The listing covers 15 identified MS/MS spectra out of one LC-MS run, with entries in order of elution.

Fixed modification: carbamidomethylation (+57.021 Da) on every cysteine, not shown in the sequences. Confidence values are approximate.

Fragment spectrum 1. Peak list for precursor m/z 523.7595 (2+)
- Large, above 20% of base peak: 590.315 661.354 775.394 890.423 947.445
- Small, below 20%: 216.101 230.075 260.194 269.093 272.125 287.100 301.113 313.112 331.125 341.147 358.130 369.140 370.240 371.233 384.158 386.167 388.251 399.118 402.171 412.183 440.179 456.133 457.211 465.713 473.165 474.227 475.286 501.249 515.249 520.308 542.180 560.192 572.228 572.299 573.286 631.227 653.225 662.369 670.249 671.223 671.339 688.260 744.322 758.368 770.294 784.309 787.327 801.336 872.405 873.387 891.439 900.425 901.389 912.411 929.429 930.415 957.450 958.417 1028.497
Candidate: VGDNADSQIK 0.99
Assignments:
* 947.445 = y9
* 590.315 = y5
* 890.423 = y8
* 661.354 = y6
* 775.394 = y7
* 475.286 = y4
* 930.415 = y9-NH3
* 272.125 = b3
* 369.140 = b4-NH3
* 260.194 = y2
* 873.387 = y8-NH3
* 440.179 = b5-NH3
* 287.100 = int(GDN)
* 929.429 = y9-H2O
* 388.251 = y3
* 230.075 = int(DN)
* 331.125 = int(DSQ)
* 457.211 = b5
* 313.112 = int(DSQ-H2O)
* 572.228 = b6
* 758.368 = y7-NH3
* 573.286 = y5-NH3
* 301.113 = int(DNA)
* 386.167 = b4
* 572.299 = y5-H2O
* 872.405 = y8-H2O
* 465.713 = y9-NH3++
* 515.249 = prec-NH3++
* 371.233 = y3-NH3
* 474.227 = y9++
* 770.294 = b8-NH3
* 787.327 = b8

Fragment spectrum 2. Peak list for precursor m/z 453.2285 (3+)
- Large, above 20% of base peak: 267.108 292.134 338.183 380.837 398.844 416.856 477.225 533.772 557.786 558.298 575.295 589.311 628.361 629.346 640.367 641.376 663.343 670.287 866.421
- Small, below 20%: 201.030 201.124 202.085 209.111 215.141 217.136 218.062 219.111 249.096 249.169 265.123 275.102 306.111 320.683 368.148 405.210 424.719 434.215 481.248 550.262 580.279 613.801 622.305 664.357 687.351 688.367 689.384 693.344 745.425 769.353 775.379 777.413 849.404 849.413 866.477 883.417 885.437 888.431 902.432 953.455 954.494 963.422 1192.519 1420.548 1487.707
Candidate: YQLSPFNHSHK 0.90
Assignments:
* 866.421 = y7
* 533.772 = y9++
* 477.225 = y8++
* 275.102 = b2-NH3
* 405.210 = b3
* 622.305 = y5
* 953.455 = y8
* 849.404 = y7-NH3

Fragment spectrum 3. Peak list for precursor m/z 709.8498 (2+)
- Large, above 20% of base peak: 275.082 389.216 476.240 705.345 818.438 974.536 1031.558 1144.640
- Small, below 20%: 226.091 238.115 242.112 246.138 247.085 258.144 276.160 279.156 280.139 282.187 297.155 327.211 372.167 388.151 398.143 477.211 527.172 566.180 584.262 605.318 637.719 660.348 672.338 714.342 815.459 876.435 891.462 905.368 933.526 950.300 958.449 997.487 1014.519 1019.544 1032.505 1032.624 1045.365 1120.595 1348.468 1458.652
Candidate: NCIGGVLTQSNQK 0.90
Assignments:
* 1031.558 = y10
* 1144.640 = y11
* 275.082 = b2
* 705.345 = y6
* 389.216 = y3
* 818.438 = y7
* 974.536 = y9
* 476.240 = y4
* 1014.519 = y10-NH3
* 258.144 = y2-NH3
* 247.085 = a2

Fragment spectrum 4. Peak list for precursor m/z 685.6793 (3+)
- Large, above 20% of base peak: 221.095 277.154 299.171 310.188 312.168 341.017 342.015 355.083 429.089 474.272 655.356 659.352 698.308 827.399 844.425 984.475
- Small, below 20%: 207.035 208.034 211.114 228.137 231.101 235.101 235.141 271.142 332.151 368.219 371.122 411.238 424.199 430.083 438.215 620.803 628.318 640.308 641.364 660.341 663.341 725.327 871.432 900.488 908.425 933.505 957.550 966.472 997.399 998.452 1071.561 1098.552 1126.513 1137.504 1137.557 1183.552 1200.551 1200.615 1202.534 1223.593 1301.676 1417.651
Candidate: VQAAVGPMTENLGQGQGQAAK 0.90
Assignments:
* 844.425 = y9
* 659.352 = y7
* 299.171 = b3
* 474.272 = y5
* 827.399 = y9-NH3
* 984.475 = b10
* 271.142 = int(QAA)
* 228.137 = b2
* 966.472 = b10-H2O
* 1071.561 = y11
* 1098.552 = b11
* 1183.552 = y12-NH3
* 1301.676 = y13
* 1200.615 = y12

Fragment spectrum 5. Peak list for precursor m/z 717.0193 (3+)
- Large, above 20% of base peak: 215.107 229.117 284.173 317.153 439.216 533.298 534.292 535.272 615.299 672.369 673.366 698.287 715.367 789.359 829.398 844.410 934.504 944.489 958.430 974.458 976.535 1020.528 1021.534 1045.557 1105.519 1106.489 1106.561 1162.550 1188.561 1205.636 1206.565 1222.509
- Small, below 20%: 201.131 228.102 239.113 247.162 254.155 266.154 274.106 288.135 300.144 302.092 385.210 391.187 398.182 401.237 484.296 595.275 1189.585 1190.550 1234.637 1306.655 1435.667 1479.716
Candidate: DVTLREDEFTVGDSTVTHK 0.99
Assignments:
* 844.410 = y8
* 958.430 = b8
* 1188.561 = b10-H2O
* 1206.565 = b10
* 1105.519 = b9
* 215.107 = b2
* 284.173 = y2
* 829.398 = b7
* 672.369 = y6
* 595.275 = b10-NH3++
* 484.296 = y4
* 1435.667 = y13

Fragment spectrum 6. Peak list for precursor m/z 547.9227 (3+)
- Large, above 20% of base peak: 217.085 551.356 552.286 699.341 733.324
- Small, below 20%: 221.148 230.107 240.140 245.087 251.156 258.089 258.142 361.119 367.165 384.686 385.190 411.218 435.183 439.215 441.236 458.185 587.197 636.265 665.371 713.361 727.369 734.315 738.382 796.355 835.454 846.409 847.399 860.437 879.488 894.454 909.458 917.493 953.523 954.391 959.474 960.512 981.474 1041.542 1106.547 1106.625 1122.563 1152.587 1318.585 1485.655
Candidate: DEPGHFILPCAEEK 0.90
Assignments:
* 733.324 = y6
* 699.341 = y12++
* 217.085 = a2
* 846.409 = y7
* 665.371 = int(PGHFIL)
* 367.165 = y6++
* 636.265 = y5
* 796.355 = b7
* 909.458 = b8
* 1106.547 = y9
* 361.119 = int(CAE)
* 959.474 = y8
* 230.107 = y4-NH3++
* 258.089 = int(PC)
* 258.142 = y2-H2O

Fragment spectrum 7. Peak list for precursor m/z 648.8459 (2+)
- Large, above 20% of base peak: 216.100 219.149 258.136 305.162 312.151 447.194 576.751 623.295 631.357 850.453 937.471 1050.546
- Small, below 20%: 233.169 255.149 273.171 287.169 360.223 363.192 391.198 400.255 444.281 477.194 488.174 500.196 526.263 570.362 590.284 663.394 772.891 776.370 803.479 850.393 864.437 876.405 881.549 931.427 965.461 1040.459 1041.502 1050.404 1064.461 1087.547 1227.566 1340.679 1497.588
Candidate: VFISNIPYDTK 0.90
Assignments:
* 623.295 = y5
* 937.471 = y8
* 1050.546 = y9
* 219.149 = a2
* 312.151 = y5++
* 363.192 = y3
* 477.194 = int(PYDT)
* 360.223 = b3

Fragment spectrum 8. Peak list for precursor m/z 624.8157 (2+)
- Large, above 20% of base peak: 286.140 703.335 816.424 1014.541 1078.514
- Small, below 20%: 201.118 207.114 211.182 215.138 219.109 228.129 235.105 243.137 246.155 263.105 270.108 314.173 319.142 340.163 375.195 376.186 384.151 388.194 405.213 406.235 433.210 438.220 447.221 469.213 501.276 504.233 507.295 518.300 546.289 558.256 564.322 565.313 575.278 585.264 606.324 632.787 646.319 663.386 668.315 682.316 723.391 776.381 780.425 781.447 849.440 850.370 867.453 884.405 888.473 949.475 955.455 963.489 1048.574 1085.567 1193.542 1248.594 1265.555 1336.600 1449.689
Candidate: AVDFLGAAEEAR 0.99
Assignments:
* 703.335 = y7
* 816.424 = y8
* 1078.514 = y10
* 286.140 = b3
* 963.489 = y9
* 646.319 = y6
* 575.278 = y5
* 405.213 = a4
* 433.210 = b4
* 246.155 = y2
* 375.195 = y3
* 376.186 = int(DFL)
* 518.300 = a5
* 263.105 = int(DF)
* 504.233 = y4
* 546.289 = b5
* 558.256 = y5-NH3

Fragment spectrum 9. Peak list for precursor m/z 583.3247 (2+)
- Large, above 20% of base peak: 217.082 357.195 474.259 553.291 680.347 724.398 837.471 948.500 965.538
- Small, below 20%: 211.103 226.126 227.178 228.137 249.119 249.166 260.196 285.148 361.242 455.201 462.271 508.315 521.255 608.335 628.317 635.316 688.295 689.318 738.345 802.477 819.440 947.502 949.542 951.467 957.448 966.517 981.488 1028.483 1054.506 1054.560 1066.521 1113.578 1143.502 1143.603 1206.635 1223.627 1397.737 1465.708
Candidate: TVQLDTFTIK 0.99
Assignments:
* 965.538 = y8
* 837.471 = y7
* 948.500 = y8-NH3
* 724.398 = y6
* 474.259 = y8-H2O++
* 217.082 = int(DT)
* 508.315 = y4
* 361.242 = y3
* 260.196 = y2
* 228.137 = int(VQ)
* 947.502 = y8-H2O

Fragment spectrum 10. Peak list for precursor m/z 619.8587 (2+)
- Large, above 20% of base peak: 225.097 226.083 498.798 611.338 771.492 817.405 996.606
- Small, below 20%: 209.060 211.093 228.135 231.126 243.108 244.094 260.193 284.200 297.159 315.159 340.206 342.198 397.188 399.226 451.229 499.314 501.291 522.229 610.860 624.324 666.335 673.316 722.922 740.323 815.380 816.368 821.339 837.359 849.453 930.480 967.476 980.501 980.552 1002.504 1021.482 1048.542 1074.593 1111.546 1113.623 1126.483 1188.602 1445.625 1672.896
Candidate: QNPQAVLDILK 0.90
Assignments:
* 996.606 = y9
* 225.097 = b2-H2O
* 771.492 = y7
* 498.798 = y9++
* 226.083 = b2-NH3
* 611.338 = prec-NH3++
* 243.108 = b2
* 610.860 = prec-H2O++
* 522.229 = b5-NH3
* 342.198 = int(LDI)
* 260.193 = y2
* 1074.593 = b10-H2O

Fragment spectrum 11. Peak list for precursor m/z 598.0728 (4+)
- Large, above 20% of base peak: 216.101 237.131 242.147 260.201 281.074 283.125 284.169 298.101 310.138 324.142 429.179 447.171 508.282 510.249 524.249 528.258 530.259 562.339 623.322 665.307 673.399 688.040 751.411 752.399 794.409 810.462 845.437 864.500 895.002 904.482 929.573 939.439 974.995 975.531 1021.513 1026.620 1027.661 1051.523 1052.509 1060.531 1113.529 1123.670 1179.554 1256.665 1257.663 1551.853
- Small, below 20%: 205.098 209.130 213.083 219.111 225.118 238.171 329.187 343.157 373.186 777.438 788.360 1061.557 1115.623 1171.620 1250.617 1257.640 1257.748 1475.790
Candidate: NTLICHVSGFHPPDISIQLLK 0.90
Assignments:
* 1123.670 = y10
* 562.339 = y10++
* 1026.620 = y9
* 260.201 = y2
* 216.101 = b2
* 1551.853 = y14
* 310.138 = int(PPD)
* 929.573 = y8
* 510.249 = int(ICHV)
* 788.360 = b14++
* 329.187 = b3

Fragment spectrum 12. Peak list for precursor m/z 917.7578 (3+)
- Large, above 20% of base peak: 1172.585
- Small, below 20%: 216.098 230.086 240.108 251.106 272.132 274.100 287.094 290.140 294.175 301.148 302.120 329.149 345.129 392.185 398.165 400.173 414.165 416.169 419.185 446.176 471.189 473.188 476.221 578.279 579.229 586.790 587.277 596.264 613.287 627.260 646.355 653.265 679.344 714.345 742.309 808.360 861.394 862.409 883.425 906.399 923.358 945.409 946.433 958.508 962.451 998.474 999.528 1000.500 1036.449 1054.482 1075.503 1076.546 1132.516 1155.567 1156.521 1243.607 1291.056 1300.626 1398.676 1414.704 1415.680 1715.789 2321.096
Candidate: ATGDSGGVDYIWDNGAPLTFTHWDR 0.90
Assignments:
* 1172.585 = y9
* 962.451 = y7
* 476.221 = y3
* 714.345 = y5
* 613.287 = y4
* 1300.626 = y11
* 861.394 = y6
* 1155.567 = y9-NH3
* 1414.704 = y12
* 1715.789 = y14
* 301.148 = int(SGGV)
* 1036.449 = b11
* 471.189 = b6-H2O
* 596.264 = y4-NH3
* 272.132 = y2-H2O
* 414.165 = b5-H2O
* 290.140 = y2
* 287.094 = int(DNG)
* 627.260 = b8-H2O
* 742.309 = b9-H2O
* 1243.607 = y10
* 945.409 = y7-NH3
* 274.100 = int(TGD)
* 578.279 = y9-NH3++
* 586.790 = y9++
* 923.358 = b10

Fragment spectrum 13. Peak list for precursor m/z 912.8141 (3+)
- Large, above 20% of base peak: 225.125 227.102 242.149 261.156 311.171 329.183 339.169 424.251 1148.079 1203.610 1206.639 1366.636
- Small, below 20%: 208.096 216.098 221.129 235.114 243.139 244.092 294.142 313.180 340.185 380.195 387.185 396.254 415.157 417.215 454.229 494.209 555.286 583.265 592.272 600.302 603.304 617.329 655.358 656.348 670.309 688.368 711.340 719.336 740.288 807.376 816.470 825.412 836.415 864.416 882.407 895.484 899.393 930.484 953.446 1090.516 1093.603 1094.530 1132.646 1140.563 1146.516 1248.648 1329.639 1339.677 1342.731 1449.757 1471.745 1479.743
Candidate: LQSIPEINEQLEHLYLQANEINK 0.90
Assignments:
* 311.171 = b3-H2O
* 1148.079 = y19++
* 329.183 = b3
* 242.149 = b2
* 225.125 = b2-NH3
* 227.102 = int(PE)
* 424.251 = b4-H2O
* 261.156 = y2
* 1248.648 = b11-NH3
* 340.185 = int(IPE)
* 243.139 = y4-H2O++
* 454.229 = int(PEIN)
* 600.302 = y5-NH3
* 1471.745 = y12
* 216.098 = int(QS)
* 688.368 = y6
* 244.092 = int(NE)
* 1342.731 = y11
* 617.329 = y5
* 895.484 = b8
* 380.195 = int(LEH)

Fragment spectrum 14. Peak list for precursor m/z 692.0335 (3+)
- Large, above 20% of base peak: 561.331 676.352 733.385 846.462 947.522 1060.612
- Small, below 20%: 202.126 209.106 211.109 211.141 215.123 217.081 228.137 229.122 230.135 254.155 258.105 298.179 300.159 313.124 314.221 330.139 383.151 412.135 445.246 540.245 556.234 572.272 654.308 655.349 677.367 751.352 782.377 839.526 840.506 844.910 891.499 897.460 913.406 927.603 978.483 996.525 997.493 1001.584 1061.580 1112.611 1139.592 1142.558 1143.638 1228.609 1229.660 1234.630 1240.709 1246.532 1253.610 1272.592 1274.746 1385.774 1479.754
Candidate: EVSGNALELTLTLGDVVSTR 0.90
Assignments:
* 733.385 = y7
* 947.522 = y9
* 561.331 = y5
* 846.462 = y8
* 1060.612 = y10
* 676.352 = y6
* 540.245 = b6-H2O
* 782.377 = b8-H2O
* 997.493 = b10-NH3
* 445.246 = y4-NH3
* 654.308 = b7-NH3
* 1143.638 = y11-H2O
* 1274.746 = y12
* 211.109 = b2-H2O
* 229.122 = b2
* 1385.774 = y13-H2O

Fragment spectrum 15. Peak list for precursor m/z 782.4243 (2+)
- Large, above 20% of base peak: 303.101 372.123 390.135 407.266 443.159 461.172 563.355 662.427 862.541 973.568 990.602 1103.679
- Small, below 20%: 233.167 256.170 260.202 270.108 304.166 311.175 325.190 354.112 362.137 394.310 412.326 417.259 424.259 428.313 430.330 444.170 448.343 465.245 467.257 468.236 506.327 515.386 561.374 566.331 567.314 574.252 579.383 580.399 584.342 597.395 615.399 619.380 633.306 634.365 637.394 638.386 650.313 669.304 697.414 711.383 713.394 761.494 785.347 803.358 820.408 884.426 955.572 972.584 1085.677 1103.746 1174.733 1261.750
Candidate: [+42.0106]-MESAIQTVVGVFLK 0.99
Assignments:
* 443.159 = b4-H2O
* 372.123 = b3-H2O
* 990.602 = y9
* 407.266 = y3
* 1103.679 = y10
* 862.541 = y8
* 563.355 = y5
* 662.427 = y6
* 461.172 = b4
* 973.568 = y9-NH3
* 303.101 = b2
* 390.135 = b3
* 574.252 = b5
* 761.494 = y7
* 972.584 = y9-H2O
* 1174.733 = y11
* 1261.750 = y12
* 304.166 = int(GVF)
* 785.347 = b7-H2O
* 260.202 = y2
* 506.327 = y4
* 1085.677 = y10-H2O
* 884.426 = b8-H2O
* 803.358 = b7
* 362.137 = a3

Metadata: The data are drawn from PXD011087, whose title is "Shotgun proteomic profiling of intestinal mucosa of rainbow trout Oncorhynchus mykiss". The sample material stems from Oncorhynchus mykiss. Experimental condition: material: posterior intestinal mucosa; treatment: mock exposure (sterile tryptic soya broth); time: 3 days post exposure; extract: FASP tryptic digest. Proteolysis was carried out with trypsin. Data acquired on TripleTOF 5600.